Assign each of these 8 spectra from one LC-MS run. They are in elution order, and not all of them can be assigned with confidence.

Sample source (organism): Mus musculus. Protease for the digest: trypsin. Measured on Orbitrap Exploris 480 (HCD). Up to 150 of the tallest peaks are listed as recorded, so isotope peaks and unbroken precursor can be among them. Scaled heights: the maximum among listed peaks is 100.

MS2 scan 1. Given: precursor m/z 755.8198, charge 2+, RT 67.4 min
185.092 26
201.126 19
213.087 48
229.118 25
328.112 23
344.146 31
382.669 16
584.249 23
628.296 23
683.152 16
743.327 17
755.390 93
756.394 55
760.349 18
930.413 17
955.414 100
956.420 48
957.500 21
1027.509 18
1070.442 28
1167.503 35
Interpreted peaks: 185.092 DP-CO internal, 201.126 a2, 213.087 DP internal, 229.118 b2, 328.112 DDP internal, 344.146 b3, 584.249 y10^2, 743.327 y6, 955.414 y8, 956.420 y8 M+1, 1070.442 y9, 1167.503 y10
Shortlist:
1. LDDPDPDDGFNYK, 0.90
Theoretical neutral mass: 1509.6260 Da | Bonds covered: 5 of 12 | Precursor neutral mass: 1509.625 Da

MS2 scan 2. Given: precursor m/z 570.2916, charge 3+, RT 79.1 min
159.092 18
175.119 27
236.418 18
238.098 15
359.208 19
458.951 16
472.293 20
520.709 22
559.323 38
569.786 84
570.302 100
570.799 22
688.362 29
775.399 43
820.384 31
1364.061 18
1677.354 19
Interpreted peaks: 175.119 y1, 472.293 y4, 559.323 y5, 688.362 y6, 775.399 y7, 820.384 b7
Shortlist:
1. KEFSVNDLSESSIPR selected as M+1, 0.90
Theoretical neutral mass: 1706.8475 Da | Bonds covered: 6 of 14 | Precursor neutral mass: 1707.853 Da (M+1 peak)

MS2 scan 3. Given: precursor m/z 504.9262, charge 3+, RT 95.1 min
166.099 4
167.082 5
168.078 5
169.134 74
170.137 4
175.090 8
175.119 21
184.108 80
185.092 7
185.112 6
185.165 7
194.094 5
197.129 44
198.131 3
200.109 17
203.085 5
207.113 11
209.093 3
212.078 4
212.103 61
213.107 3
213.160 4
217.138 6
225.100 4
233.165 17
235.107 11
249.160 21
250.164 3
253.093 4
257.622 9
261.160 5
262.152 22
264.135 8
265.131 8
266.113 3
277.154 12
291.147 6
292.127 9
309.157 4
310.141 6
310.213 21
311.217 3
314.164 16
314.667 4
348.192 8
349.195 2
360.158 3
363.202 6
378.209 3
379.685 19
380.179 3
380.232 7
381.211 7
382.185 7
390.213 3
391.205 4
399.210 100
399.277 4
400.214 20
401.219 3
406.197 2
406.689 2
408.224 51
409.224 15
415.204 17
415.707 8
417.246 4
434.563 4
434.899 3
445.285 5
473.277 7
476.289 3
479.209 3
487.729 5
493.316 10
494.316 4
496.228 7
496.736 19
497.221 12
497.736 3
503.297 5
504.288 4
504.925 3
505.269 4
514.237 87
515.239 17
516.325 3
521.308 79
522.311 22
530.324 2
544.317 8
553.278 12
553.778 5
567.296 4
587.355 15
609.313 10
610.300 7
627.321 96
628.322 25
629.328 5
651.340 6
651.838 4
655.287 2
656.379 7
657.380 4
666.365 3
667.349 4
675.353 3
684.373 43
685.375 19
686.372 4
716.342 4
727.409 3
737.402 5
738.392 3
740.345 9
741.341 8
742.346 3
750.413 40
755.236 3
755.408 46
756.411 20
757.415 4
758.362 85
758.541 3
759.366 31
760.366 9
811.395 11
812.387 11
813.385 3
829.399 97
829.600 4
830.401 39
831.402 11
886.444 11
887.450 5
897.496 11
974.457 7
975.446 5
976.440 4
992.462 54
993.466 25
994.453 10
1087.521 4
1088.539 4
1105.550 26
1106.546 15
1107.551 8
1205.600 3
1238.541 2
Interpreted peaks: 169.134 PV-CO internal, 170.137 PV-CO internal M+1, 175.090 AM-CO internal, 175.119 y1, 184.108 a2, 185.112 a2 M+1, 185.165 VL-CO internal, 194.094 b2-H2O, 197.129 PV internal, 198.131 PV internal M+1, 200.109 y3^2, 203.085 AM internal, 207.113 YA-CO internal, 212.103 b2, 213.107 b2 M+1, 213.160 VL internal, 225.100 HS internal, 235.107 YA internal, 249.160 LY-CO internal, 250.164 LY-CO internal M+1, 253.093 DH internal, 257.622 y4^2, 262.152 y2, 277.154 LY internal, 291.147 b3-H2O, 292.127 b3-NH3, 309.157 b3, 310.213 PVL internal, 311.217 PVL internal M+1, 314.164 y5^2, 314.667 y5^2 M+1, 348.192 LYA internal, 349.195 LYA internal M+1, 360.158 MLD internal, 379.685 y6^2, 380.232 a4, 382.185 y3-NH3, 390.213 b4-H2O, 399.210 y3, 400.214 y3 M+1, 401.219 y3 M+2, 406.197 y7-H2O^2, 406.689 y7-NH3^2, 408.224 b4, 409.224 b4 M+1, 415.204 y7^2, 415.707 y7^2 M+1, 434.563 y11^3, 434.899 y11^3 M+1, 473.277 PVLY internal, 487.729 y8-H2O^2, 493.316 a5, 494.316 a5 M+1, 496.228 y4-H2O, 496.736 y8^2, 497.221 MLDH internal, 503.297 b5-H2O, 504.925 parent^3, 514.237 y4, 515.239 y4 M+1, 521.308 b5, 522.311 b5 M+1, 544.317 PVLYA internal, 553.278 y9^2, 553.778 y9^2 M+1, 609.313 y5-H2O, 610.300 y5-NH3, 627.321 y5, 628.322 y5 M+1, 629.328 y5 M+2, 651.340 y11^2, 651.838 y11^2 M+1, 656.379 a6, 657.380 a6 M+1, 666.365 b6-H2O, 667.349 b6-NH3, 675.353 PVLYAM internal, 684.373 b6, 685.375 b6 M+1, 686.372 b6 M+2, 727.409 a7, 737.402 b7-H2O, 740.345 y6-H2O, 755.408 b7, 756.411 b7 M+1, 757.415 b7 M+2, 758.362 y6, 759.366 y6 M+1, 760.366 y6 M+2, 811.395 y7-H2O, 829.399 y7, 830.401 y7 M+1, 831.402 y7 M+2, 886.444 b8, 887.450 b8 M+1, 974.457 y8-H2O, 992.462 y8, 993.466 y8 M+1, 1105.550 y9, 1106.546 y9 M+1, 1107.551 y9 M+2
Shortlist:
1. QT[-18.0106]PVLYAMLDHSR, 0.90
Theoretical neutral mass: 1511.7555 Da | Bonds covered: 11 of 12 | Precursor neutral mass: 1511.757 Da

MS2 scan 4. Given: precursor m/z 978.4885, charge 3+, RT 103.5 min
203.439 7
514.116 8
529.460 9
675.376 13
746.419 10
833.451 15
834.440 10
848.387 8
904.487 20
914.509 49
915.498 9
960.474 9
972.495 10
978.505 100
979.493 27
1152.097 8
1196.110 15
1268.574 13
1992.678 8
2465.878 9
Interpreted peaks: 675.376 y7, 746.419 y8, 833.451 y9, 904.487 y10, 1152.097 y23^2
Shortlist:
1. QAEDVSSSGPRETLLDTELASAAAGTSLR selected as M+1, 0.60
Precursor neutral mass: 2932.444 Da (M+1 peak)

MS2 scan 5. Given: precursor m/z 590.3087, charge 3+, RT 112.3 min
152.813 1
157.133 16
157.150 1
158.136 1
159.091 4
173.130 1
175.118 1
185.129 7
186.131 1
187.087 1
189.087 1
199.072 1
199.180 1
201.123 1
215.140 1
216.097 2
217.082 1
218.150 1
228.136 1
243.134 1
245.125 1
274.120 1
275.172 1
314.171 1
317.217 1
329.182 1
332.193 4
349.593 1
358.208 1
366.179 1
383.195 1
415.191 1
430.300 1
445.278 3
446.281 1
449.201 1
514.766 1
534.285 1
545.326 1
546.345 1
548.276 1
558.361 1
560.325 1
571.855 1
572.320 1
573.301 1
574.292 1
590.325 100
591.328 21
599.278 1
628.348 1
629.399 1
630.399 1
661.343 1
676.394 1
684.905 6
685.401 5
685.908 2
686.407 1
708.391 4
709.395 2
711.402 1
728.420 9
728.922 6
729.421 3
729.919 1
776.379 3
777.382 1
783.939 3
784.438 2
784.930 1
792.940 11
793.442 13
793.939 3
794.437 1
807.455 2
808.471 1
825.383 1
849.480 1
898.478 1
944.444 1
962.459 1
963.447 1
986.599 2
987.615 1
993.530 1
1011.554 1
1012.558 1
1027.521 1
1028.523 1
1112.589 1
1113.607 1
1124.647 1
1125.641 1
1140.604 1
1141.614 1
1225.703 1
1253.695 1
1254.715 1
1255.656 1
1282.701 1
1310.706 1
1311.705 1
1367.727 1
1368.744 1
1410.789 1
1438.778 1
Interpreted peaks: 159.091 b3^2, 317.217 y3, 430.300 y4, 545.326 y5, 548.276 b6, 661.343 b7, 708.391 y6, 709.395 y6 M+1, 776.379 b8, 777.382 b8 M+1, 807.455 y7, 944.444 b9-H2O, 962.459 b9, 993.530 y8
Shortlist:
1. KTSGSSLDWVYDLGIK, 0.90
Theoretical neutral mass: 1767.9043 Da | Bonds covered: 9 of 15 | Precursor neutral mass: 1767.904 Da

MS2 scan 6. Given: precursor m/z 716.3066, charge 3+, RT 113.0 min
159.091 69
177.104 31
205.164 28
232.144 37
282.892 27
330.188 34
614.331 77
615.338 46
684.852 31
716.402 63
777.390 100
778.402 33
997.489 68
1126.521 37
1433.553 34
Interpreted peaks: 159.091 Imm-W, 614.331 y4, 615.338 y4 M+1, 777.390 y5, 997.489 y7, 1126.521 y8
Shortlist:
1. NSWGSDWGEEGYYYLYR selected as M+2, 0.90
Theoretical neutral mass: 2143.8912 Da | Bonds covered: 4 of 16 | Precursor neutral mass: 2145.898 Da (M+2 peak)

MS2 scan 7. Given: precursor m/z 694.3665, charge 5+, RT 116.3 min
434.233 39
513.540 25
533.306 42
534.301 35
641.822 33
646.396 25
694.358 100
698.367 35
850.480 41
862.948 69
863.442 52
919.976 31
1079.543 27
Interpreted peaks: 434.233 y4, 533.306 y5, 641.822 b12^2, 646.396 y6, 698.367 b13^2, 850.480 y8, 862.948 b16^2, 919.976 y17-NH3^2
Shortlist:
1. RGPESLPVGHHDIITDIATFQTTQGFIVTASR selected as M+3, 0.60
Precursor neutral mass: 3466.796 Da (M+3 peak)

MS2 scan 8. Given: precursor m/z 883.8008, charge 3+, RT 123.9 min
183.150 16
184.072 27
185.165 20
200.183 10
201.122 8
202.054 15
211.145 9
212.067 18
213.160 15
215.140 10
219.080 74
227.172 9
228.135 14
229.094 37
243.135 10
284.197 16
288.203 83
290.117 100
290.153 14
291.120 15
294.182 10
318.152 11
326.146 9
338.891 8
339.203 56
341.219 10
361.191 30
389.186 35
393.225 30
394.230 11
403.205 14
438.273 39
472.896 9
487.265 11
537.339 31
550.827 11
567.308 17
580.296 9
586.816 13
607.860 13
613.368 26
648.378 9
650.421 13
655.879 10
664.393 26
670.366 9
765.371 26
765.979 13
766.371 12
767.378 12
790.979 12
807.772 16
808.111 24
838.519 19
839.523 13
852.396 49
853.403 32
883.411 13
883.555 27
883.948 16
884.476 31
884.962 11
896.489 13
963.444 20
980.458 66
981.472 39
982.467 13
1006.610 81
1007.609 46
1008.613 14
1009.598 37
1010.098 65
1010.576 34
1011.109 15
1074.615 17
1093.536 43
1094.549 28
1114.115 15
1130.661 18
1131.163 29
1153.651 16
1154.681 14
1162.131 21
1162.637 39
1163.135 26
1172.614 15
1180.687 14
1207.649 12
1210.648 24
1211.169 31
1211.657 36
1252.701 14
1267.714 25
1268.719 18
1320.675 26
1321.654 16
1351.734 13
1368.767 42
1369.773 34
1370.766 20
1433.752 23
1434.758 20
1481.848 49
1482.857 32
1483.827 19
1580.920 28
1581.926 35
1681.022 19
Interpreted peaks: 212.067 b2-NH3, 229.094 b2, 290.153 y5^2, 326.146 b3, 341.219 LNL internal, 393.225 y3, 394.230 y3 M+1, 765.371 y6, 766.371 y6 M+1, 767.378 y6 M+2, 852.396 y7, 853.403 y7 M+1, 963.444 y8-NH3, 980.458 y8, 1093.536 y9, 1094.549 y9 M+1, 1162.131 y20^2, 1162.637 y20^2 M+1, 1163.135 y20^2 M+2, 1210.648 y21^2, 1320.675 y11, 1433.752 y12, 1434.758 y12 M+1
Shortlist:
1. NNPPTIVHDKVLNLIQSWADAFR selected as M+1, 0.85
Theoretical neutral mass: 2647.3871 Da | Bonds covered: 10 of 22 | Precursor neutral mass: 2648.381 Da (M+1 peak)